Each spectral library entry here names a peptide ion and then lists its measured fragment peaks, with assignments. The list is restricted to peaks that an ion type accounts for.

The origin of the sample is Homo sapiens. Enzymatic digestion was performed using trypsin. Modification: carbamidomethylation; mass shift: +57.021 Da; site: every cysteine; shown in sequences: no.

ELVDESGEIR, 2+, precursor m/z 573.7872
904.438 46% y8
805.372 100% y7
690.342 19% y6
673.307 7% b6
561.297 28% y5
474.266 14% y4
243.134 14% b2
225.119 7% b2-H2O
215.137 12% a2
Confidence in the match: 0.99

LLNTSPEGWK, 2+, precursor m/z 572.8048
1031.510 6% y9
918.430 100% y8
901.416 8% y8-NH3
804.393 14% y7
703.340 23% y6
616.306 37% y5
519.262 13% y4
Confidence in the match: 0.99